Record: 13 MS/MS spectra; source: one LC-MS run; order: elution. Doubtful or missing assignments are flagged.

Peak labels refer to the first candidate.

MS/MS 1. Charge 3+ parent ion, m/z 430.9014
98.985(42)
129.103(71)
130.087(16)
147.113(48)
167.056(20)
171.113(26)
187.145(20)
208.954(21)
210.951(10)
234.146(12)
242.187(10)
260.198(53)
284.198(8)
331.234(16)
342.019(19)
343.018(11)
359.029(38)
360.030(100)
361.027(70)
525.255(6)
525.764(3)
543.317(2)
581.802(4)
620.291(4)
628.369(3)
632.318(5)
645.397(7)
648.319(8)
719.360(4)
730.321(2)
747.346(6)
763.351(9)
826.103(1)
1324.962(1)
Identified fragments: 147.113 (y1) | 234.146 (y2) | 620.291 (y5) | 719.360 (y6) | 525.255 (y9^2+) | 581.802 (y10^2+) | 242.187 (b2) | 129.103 (y1-H2O) | 130.087 (y1-NH3)
Rank 1: KLSDKVQEESK
Confidence in the match: very strong, 99%
Next best: nothing close

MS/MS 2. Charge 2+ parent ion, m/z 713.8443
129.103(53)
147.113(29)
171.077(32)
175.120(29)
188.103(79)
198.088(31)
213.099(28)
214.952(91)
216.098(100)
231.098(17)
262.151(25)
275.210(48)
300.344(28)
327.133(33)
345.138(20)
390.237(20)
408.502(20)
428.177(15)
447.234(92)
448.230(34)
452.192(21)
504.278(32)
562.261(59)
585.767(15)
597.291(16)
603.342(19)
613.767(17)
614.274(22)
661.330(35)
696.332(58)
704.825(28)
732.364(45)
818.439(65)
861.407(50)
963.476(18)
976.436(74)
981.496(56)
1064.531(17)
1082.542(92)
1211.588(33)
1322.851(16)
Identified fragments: 147.113 (y1) | 275.210 (y2) | 390.237 (y3) | 504.278 (y4) | 603.342 (y5) | 818.439 (y7) | 981.496 (y8) | 1082.542 (y9) | 1211.588 (y10) | 216.098 (b2) | 345.138 (b3) | 129.103 (y1-H2O) | 963.476 (y8-H2O) | 1064.531 (y9-H2O) | 597.291 (y10-H2O^2+) | 198.088 (b2-H2O) | 327.133 (b3-H2O) | 428.177 (b4-H2O) | 188.103 (a2) | 704.825 (precursor-H2O^2+) | 231.098 (int. TE)
Rank 1: NTETYTNVNDKK
Confidence in the match: very strong, 99%
Next best: nothing close

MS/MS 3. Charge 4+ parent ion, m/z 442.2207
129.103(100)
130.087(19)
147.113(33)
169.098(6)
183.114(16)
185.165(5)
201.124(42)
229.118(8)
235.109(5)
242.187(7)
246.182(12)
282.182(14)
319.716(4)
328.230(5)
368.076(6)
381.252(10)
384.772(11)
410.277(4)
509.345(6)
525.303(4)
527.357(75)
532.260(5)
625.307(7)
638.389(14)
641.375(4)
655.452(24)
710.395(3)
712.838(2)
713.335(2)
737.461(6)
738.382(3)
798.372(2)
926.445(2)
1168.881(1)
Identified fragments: 147.113 (y1) | 926.445 (y7) | 532.260 (y8^2+) | 712.838 (y11^2+) | 229.118 (b2) | 129.103 (y1-H2O) | 130.087 (y1-NH3) | 201.124 (a2) | 713.335 (y11^2+ iso1)
Rank 1: EVLDFVHQDHENRK
Confidence in the match: strong, 90%
Next best: nothing close
Another precursor seems to contribute: DLKPAIVK/2 at m/z 442.28, with 246.182 (y2) | 525.303 (b5) | 527.357 (y5) | 638.389 (b6) | 655.452 (y6) | 737.461 (b7)

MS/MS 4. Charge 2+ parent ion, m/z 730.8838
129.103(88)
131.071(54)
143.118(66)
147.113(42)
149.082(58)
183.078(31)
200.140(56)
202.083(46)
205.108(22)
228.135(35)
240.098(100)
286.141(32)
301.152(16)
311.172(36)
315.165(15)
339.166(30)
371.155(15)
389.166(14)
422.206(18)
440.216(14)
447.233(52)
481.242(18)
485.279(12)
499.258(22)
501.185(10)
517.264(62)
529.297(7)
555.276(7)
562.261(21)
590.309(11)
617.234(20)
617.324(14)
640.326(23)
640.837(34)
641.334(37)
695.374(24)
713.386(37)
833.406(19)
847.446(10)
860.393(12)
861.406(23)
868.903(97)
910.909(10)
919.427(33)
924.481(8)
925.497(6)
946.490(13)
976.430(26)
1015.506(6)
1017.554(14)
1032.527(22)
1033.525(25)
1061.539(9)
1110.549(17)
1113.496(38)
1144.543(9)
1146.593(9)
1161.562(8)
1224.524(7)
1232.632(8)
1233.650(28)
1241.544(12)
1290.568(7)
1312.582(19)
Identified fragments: 147.113 (y1) | 847.446 (y7) | 1017.554 (y9) | 1146.593 (y10) | 1233.650 (y11) | 617.324 (y11^2+) | 228.135 (b2) | 315.165 (b3) | 129.103 (y1-H2O) | 200.140 (a2)
Rank 1: NLSEGIKNEISEK
Confidence in the match: strong, 90%
Next best: nothing close

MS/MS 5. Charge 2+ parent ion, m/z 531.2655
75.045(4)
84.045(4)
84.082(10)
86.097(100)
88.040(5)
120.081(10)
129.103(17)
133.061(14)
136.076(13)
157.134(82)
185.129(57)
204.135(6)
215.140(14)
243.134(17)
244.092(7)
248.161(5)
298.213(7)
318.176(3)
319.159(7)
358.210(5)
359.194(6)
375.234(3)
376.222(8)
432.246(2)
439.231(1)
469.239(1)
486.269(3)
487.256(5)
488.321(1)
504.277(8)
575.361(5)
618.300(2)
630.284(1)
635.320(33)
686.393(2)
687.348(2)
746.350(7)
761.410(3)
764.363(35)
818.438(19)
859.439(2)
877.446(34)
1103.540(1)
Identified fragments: 375.234 (y3) | 488.321 (y4) | 575.361 (y5) | 761.410 (y7) | 818.438 (y8) | 244.092 (b2) | 358.210 (y3-NH3) | 686.393 (y6-H2O) | 88.040 (a1) | 84.045 (imm. E-H2O) | 86.097 (imm. L/I)
Rank 1: DQGGESLSLR
Confidence in the match: very strong, 99%
Next best: nothing close

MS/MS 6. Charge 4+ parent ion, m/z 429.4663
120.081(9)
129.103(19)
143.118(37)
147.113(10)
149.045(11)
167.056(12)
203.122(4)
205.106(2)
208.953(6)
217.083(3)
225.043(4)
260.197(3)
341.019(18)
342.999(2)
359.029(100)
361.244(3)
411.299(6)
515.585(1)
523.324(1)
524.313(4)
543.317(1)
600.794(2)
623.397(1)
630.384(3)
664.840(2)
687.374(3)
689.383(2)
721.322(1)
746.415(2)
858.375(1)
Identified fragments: 147.113 (y1) | 260.197 (y2) | 361.244 (y3) | 524.313 (y4) | 687.374 (y5) | 600.794 (y9^2+) | 664.840 (y10^2+) | 515.585 (y12^3+) | 129.103 (y1-H2O) | 143.118 (a2) | 120.081 (imm. F)
Rank 1: GISEKDFNHYYTLK
Confidence in the match: very strong, 99%
Next best: nothing close

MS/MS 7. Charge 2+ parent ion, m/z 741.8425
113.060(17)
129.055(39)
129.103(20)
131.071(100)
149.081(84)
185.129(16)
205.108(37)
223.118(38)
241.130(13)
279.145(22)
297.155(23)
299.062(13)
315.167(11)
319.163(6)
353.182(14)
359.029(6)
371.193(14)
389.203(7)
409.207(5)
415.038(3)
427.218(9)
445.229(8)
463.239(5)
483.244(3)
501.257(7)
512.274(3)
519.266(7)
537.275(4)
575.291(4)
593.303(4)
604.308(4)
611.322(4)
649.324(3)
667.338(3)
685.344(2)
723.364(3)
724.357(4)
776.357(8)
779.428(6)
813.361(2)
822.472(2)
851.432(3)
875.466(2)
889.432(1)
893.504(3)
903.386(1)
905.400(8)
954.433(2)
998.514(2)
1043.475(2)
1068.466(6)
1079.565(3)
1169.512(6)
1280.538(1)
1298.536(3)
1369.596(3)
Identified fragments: 319.163 (y3) | 604.308 (y5) | 776.357 (y7) | 905.400 (y8) | 1068.466 (y9) | 1169.512 (y10) | 1369.596 (y12) | 185.129 (b2) | 129.103 (y1-H2O) | 1280.538 (y11-H2O)
Rank 1: IAETYEGDWVDGK
Confidence in the match: strong, 90%
Next best: nothing close

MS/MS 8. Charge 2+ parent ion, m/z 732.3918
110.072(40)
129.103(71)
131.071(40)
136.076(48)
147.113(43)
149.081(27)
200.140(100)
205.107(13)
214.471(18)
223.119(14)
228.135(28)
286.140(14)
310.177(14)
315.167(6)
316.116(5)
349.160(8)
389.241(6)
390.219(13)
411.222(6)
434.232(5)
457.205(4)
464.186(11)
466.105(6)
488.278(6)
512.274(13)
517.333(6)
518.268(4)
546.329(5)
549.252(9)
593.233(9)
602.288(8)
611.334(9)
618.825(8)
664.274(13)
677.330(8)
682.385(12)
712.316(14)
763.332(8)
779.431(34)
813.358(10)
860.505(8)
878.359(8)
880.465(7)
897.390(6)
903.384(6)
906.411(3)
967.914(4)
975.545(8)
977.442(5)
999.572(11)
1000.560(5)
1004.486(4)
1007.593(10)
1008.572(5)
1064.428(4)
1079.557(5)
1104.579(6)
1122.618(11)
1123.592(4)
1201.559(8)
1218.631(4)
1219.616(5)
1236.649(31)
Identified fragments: 147.113 (y1) | 389.241 (y3) | 517.333 (y4) | 860.505 (y7) | 1007.593 (y8) | 1122.618 (y9) | 1236.649 (y10) | 618.825 (y10^2+) | 228.135 (b2) | 457.205 (b4) | 129.103 (y1-H2O) | 1104.579 (y9-H2O) | 1218.631 (y10-H2O) | 1219.616 (y10-NH3) | 200.140 (a2)
Rank 1: NINDFETLKELK
Confidence in the match: very strong, 99%
Next best: nothing close

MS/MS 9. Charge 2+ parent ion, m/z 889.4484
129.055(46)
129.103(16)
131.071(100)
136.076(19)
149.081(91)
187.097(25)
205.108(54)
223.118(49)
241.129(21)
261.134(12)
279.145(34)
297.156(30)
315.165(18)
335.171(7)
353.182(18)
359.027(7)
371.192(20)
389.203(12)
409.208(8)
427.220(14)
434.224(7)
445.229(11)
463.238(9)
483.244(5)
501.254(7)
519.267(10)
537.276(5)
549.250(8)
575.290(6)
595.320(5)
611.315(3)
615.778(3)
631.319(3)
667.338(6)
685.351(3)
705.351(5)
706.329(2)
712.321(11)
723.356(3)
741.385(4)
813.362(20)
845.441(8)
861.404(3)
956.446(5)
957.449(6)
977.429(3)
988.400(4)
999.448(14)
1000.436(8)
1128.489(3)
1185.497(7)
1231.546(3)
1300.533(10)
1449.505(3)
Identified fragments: no ion series assigned
Rank 1: unknown

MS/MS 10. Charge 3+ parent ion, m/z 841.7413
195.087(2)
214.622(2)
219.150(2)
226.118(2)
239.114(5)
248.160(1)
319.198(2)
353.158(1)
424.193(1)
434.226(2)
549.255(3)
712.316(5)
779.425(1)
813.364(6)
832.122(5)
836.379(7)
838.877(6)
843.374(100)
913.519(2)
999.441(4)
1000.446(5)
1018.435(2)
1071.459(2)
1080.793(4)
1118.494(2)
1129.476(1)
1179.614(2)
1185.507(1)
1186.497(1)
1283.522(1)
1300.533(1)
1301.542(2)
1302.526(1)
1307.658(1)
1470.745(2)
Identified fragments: 913.519 (y7) | 1179.614 (y9) | 1307.658 (y10) | 1470.745 (y11) | 239.114 (b2) | 353.158 (b3) | 424.193 (b4) | 1118.494 (b19^2+)
Rank 1: THNAMNVDAVYQEHVSYIYLR
Confidence in the match: strong, 90%
Next best: nothing close

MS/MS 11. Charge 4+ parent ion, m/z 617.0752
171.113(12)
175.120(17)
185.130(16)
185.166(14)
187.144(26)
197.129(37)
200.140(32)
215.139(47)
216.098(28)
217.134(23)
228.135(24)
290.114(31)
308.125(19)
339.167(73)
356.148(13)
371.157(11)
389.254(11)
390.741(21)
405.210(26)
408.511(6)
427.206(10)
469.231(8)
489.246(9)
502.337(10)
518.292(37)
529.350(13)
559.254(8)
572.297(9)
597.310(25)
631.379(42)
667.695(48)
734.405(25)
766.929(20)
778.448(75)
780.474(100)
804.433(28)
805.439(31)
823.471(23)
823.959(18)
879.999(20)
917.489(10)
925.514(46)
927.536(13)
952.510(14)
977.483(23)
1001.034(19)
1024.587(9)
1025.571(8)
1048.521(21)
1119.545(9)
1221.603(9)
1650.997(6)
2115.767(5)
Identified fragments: 389.254 (y3) | 502.337 (y4) | 823.471 (y13^2+) | 879.999 (y14^2+) | 1025.571 (y16^2+) | 216.098 (b2)
Rank 1: TNAEYQLNNIEREIFQINKK
Confidence in the match: strong, 90%
Next best: nothing close

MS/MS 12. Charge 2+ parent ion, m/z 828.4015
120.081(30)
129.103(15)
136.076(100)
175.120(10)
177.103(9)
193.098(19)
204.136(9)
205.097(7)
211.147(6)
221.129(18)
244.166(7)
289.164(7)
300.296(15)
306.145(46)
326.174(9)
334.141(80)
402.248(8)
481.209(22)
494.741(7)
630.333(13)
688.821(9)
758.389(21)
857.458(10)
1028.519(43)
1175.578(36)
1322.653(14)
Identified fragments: 175.120 (y1) | 289.164 (y2) | 402.248 (y3) | 630.333 (y5) | 758.389 (y6) | 857.458 (y7) | 1028.519 (y9) | 1175.578 (y10) | 1322.653 (y11) | 334.141 (b3) | 481.209 (b4) | 306.145 (a3) | 177.103 (int. FG-CO) | 205.097 (int. FG) | 120.081 (imm. F) | 136.076 (imm. Y)
Rank 1: (+42.01)-AGYFFGNVQNNLNR
Confidence in the match: very strong, 99%
Next best: nothing close

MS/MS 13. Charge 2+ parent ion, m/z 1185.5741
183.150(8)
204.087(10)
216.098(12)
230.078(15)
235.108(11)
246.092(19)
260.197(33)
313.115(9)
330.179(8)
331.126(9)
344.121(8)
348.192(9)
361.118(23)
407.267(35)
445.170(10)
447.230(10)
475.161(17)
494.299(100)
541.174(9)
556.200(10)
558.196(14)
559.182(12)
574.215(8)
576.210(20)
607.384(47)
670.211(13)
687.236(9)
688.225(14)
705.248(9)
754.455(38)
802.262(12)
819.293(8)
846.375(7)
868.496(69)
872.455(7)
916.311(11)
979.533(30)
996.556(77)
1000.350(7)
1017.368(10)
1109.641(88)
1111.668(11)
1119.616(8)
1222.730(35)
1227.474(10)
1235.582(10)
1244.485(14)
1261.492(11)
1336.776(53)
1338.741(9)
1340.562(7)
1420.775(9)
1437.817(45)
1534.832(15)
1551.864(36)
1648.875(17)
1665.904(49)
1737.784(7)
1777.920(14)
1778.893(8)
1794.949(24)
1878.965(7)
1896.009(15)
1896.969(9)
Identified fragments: 260.197 (y2) | 407.267 (y3) | 494.299 (y4) | 607.384 (y5) | 754.455 (y6) | 868.496 (y7) | 996.556 (y8) | 1109.641 (y9) | 1222.730 (y10) | 1336.776 (y11) | 1437.817 (y12) | 1551.864 (y13) | 1665.904 (y14) | 1794.949 (y15) | 1896.009 (y16) | 246.092 (b2) | 361.118 (b3) | 475.161 (b4) | 576.210 (b5) | 705.248 (b6) | 819.293 (b7) | 979.533 (y8-NH3) | 1420.775 (y12-NH3) | 1534.832 (y13-NH3) | 1648.875 (y14-NH3) | 1777.920 (y15-NH3) | 1878.965 (y16-NH3) | 558.196 (b5-H2O) | 559.182 (b5-NH3) | 687.236 (b6-H2O) | 688.225 (b6-NH3) | 802.262 (b7-NH3) | 916.311 (b8-NH3) | 1017.368 (b9-NH3) | 1244.485 (b11-NH3) | 216.098 (int. NT) | 230.078 (int. ND) | 235.108 (int. SF) | 313.115 (int. DNT-H2O) | 331.126 (int. DNT) | 344.121 (int. NDN) | 348.192 (int. FLS) | 445.170 (int. NDNT)
Rank 1: MNDNTENNTNLLQNFLSFIK
Confidence in the match: very strong, 99%
Next best: nothing close

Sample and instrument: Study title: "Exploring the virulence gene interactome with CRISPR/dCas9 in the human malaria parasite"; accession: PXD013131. Derived from Plasmodium falciparum 3D7. For digestion, trypsin was used. Recorded with HCD fragmentation (instrument: Q Exactive HF-X).